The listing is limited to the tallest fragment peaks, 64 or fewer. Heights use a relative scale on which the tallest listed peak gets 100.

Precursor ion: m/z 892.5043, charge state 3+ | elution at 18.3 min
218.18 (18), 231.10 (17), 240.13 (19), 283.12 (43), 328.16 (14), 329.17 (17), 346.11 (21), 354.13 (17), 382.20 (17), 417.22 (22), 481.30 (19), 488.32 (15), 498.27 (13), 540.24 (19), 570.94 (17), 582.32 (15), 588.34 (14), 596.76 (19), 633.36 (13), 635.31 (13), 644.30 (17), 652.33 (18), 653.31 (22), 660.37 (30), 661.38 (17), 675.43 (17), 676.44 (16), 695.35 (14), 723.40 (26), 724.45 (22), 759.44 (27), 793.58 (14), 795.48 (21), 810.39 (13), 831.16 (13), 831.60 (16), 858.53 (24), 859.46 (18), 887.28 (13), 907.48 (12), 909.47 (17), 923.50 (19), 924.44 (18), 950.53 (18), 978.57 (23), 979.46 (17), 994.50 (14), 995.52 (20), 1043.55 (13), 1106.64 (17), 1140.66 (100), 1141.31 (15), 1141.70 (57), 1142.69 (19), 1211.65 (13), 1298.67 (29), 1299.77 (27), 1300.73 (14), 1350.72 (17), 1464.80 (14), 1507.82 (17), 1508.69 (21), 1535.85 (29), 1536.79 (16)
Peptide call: ANPAAARAPSAKGTISAPGKVVTAAAQAK, probability 99%
Mods: none | Chemical formula: C115H199N37O36 | Precursor mass error: +1.2 ppm | Matched intensity: 55% | Backbone bonds with an ion: 20 of 28 | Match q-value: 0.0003 | Organism: Homo sapiens | Stretches of unproven order: A1-N2, A5-R7, P9-S10, T14-I15, G19-K20, T23-A24, A28-K29
Fragment ions:
m/z 218.18: y2
m/z 346.11: y3
m/z 417.22: y4
m/z 488.32: y5
m/z 660.37: y7
m/z 759.44: y8
m/z 858.53: y9
m/z 1043.55: y11
m/z 1140.66: y12
m/z 570.94: y12^2
m/z 1211.65: y13
m/z 1298.67: y14
m/z 675.43: y22^3
m/z 831.16: y27^3
m/z 283.12: b3
m/z 354.13: b4
m/z 652.33: b7
m/z 723.40: b8
m/z 907.48: b10
m/z 978.57: b11
m/z 1106.64: b12
m/z 582.32: b13^2
m/z 1464.80: b16
m/z 1535.85: b17
m/z 909.47: b20^2
m/z 328.16: y3-H2O
m/z 329.17: y3-NH3
m/z 635.31: b7-NH3
m/z 661.38: y7+i
m/z 979.46: b11+i
m/z 1299.77: y14+i
m/z 1536.79: b17+i

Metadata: Species: Homo sapiens. Experimental condition: strain: HEK293A; material: cells; genotype: co-transfected NTD-RRP1B and CTD-PP1g split TurboID; treatment: biotin labeling; time: 4 h biotin labeling; extract: streptavidin affinity purification, on-bead digestion. Digested with trypsin. Instrument: LTQ Orbitrap, HCD. MS2 resolution: low (0.5 m/z tolerance).